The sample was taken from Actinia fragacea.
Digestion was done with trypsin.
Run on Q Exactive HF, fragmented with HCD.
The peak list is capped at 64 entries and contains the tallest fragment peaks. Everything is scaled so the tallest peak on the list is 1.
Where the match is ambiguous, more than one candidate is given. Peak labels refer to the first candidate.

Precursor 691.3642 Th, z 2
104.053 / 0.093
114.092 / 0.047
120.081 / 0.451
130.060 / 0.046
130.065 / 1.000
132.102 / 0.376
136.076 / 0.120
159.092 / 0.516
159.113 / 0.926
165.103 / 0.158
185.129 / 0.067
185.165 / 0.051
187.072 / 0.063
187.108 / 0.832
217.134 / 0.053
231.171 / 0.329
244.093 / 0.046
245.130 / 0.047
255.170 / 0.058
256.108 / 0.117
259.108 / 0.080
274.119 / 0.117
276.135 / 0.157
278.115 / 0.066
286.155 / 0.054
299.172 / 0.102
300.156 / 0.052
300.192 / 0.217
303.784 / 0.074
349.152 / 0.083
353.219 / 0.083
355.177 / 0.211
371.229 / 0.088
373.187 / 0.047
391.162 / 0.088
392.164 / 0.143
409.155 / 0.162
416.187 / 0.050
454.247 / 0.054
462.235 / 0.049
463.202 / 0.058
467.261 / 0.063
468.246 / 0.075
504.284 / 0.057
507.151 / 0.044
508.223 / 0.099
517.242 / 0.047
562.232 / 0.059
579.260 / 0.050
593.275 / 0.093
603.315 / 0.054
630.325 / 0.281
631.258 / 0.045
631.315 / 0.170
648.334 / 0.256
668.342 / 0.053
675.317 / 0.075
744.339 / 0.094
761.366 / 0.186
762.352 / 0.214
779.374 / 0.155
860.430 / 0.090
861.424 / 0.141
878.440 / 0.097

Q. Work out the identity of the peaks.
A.
104.053 Imm-M
114.092 y1-H2O
132.102 y1
136.076 Imm-Y
159.092 Imm-W
159.113 a2
185.129 int(LA)
187.108 b2
231.171 y2
256.108 int(WS-H2O)
274.119 int(WS)
278.115 int(NY)
286.155 int(VW)
299.172 int(LAN)
300.192 b3
349.152 int(ANY)
353.219 b4-H2O
355.177 int(VWS-H2O)
371.229 b4
373.187 int(VWS)
409.155 int(NYM)
462.235 int(LANY)
467.261 b5-H2O
468.246 b5-NH3
504.284 y4
508.223 int(NYMV)
630.325 b6-H2O
631.315 b6-NH3
648.334 b6
761.366 b7-H2O
762.352 b7-NH3
779.374 b7
860.430 b8-H2O
861.424 b8-NH3
878.440 b8

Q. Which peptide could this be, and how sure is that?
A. SVLANYMVWSVI
Probability correct: 99%

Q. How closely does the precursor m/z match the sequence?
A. Calculated m/z: 691.3629; error: +1.9 ppm.

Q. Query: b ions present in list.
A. b2, b3, b4, b6, b7 and b8.

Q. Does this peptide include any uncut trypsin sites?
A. Zero missed sites.

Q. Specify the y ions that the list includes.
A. y1, y2 and y4.